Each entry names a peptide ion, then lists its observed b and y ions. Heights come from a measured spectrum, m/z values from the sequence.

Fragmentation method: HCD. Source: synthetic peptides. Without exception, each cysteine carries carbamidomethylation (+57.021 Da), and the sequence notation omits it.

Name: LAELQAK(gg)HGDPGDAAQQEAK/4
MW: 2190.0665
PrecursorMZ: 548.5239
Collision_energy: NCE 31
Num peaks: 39
147.113 18 y1
185.128 61 b2
218.150 30 y2
302.158 15 y5++
314.171 40 b3
337.677 14 y6++
347.193 17 y3
373.196 5 y7++
427.255 9 b4
475.251 52 y4
482.904 14 b13+++
506.583 8 b14+++
507.746 38 y10++
530.262 5 b15+++
555.314 6 b5
589.302 18 b10++
603.310 100 y5
626.351 3 b6
626.642 4 y17+++
637.828 3 b11++
662.300 7 y13++
666.339 5 b12++
669.656 2 y18+++
674.347 71 y6
682.328 2 b19+++
693.335 5 y19+++
723.852 54 b13++
745.384 28 y7
759.371 59 b14++
783.369 5 y14++
794.889 16 b15++
818.887 11 y15++
858.919 4 b16++
860.411 11 y8
882.917 7 y16++
917.432 6 y9
939.459 5 y17++
1014.485 10 y10
1177.596 13 b10

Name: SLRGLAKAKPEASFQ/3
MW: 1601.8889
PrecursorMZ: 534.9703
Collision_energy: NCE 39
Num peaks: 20
147.076 100 y1
201.123 4 b2
294.145 18 y2
357.224 12 b3
363.735 1 b7++
399.253 8 b8++
414.246 4 b4
463.301 17 b9++
511.827 4 b10++
527.330 15 b5
576.348 10 b11++
598.367 32 b6
611.867 12 b12++
655.383 36 b13++
678.309 2 y6
726.462 19 b7
728.917 10 b14++
797.499 18 b8
925.594 26 b9
1151.690 2 b11

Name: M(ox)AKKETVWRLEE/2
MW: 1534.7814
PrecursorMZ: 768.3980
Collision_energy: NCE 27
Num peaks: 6
659.362 50 y10++
694.871 75 b11++
732.367 50 y5
932.484 50 y7
1061.526 75 y8
1189.621 100 y9

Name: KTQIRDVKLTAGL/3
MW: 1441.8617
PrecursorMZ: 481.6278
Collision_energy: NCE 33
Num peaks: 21
132.102 43 y1
189.123 55 y2
230.150 3 b2
260.160 10 y3
361.208 7 y4
371.714 3 b6++
421.248 5 b7++
471.293 3 b4
474.292 2 y5
485.296 10 b8++
486.795 2 y9++
541.838 12 b9++
543.338 5 y10++
592.362 15 b10++
607.367 24 y11++
627.880 15 b11++
656.391 10 b12++
657.891 100 y12++
742.421 3 b6
841.489 10 b7
969.584 1 b8

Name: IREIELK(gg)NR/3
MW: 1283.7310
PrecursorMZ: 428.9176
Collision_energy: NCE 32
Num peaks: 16
175.119 18 y1
200.121 3 b3++
256.663 1 b4++
266.154 1 y3++
270.192 9 b2
289.162 77 y2
321.184 9 b5++
322.696 4 y4++
399.235 45 b3
498.795 2 b7++
512.319 58 b4
531.300 65 y3
641.362 100 b5
644.384 35 y4
754.446 13 b6
773.426 8 y5

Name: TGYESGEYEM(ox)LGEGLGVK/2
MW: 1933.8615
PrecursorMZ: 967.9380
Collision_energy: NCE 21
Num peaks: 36
147.113 26 y1
159.076 2 b2
246.181 11 y2
303.203 66 y3
322.140 32 b3
416.287 9 y4
451.182 67 b4
473.308 59 y5
538.214 35 b5
595.236 13 b6
602.351 16 y6
659.372 87 y7
699.334 1 y13++
724.278 59 b7
742.851 10 y14++
772.456 37 y8
807.372 46 y15++
887.342 38 b8
888.903 52 y16++
917.414 8 y17++
919.492 47 y9
1016.384 27 b9
1048.534 74 y10
1163.420 15 b10
1211.598 100 y11
1276.504 36 b11
1333.525 9 b12
1340.640 26 y12
1397.662 64 y13
1462.568 22 b13
1484.694 79 y14
1519.589 4 b14
1613.736 15 y15
1632.673 25 b15
1689.695 7 b16
1788.763 14 b17

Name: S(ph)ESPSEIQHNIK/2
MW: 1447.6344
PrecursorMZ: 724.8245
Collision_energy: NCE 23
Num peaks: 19
147.113 8 y1
260.197 4 y2
297.048 9 b2
374.240 9 y3
384.080 13 b3
511.299 11 y4
533.288 100 y9++
576.804 72 y10++
639.357 15 y5
641.325 21 y11++
752.441 14 y6
810.292 2 b7
881.484 5 y7
968.516 9 y8
1065.569 39 y9
1075.409 3 b9
1152.601 3 y10
1189.452 3 b10
1302.536 6 b11

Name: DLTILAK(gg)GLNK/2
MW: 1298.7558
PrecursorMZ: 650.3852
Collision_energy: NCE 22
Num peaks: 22
147.113 11 y1
229.118 18 b2
261.156 20 y2
330.166 42 b3
374.240 6 y3
429.264 3 y7++
431.261 45 y4
443.250 35 b4
485.806 13 y8++
536.330 62 y9++
556.334 28 b5
592.872 4 y10++
627.371 19 b6
673.399 41 y5
744.436 83 y6
857.520 100 y7
869.509 26 b7
926.531 4 b8
970.604 33 y8
1039.615 13 b9
1071.652 20 y9
1153.658 10 b10

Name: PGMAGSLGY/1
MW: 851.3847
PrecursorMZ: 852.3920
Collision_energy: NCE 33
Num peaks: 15
155.081 55 b2
182.081 5 y1
239.103 12 y2
286.122 100 b3
352.187 7 y3
357.159 61 b4
414.181 30 b5
439.219 3 y4
496.240 4 y5
501.213 49 b6
567.277 7 y6
614.297 22 b7
671.318 9 b8
698.318 5 y7
755.339 3 y8

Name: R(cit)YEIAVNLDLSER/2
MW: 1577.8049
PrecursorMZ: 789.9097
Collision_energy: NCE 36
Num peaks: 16
175.119 19 y1
304.162 3 y2
321.156 6 b2
391.194 9 y3
450.198 13 b3
504.278 45 y4
619.305 17 y5
732.389 15 y6
733.388 3 b6
846.432 54 y7
847.431 15 b7
945.500 55 y8
1016.537 100 y9
1129.621 35 y10
1258.664 28 y11
1421.727 6 y12

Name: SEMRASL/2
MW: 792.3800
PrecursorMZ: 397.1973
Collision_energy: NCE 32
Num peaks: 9
132.102 11 y1
217.082 15 b2
219.134 5 y2
446.272 11 y4
504.223 8 b4
575.261 7 b5
577.313 100 y5
662.293 10 b6
706.355 16 y6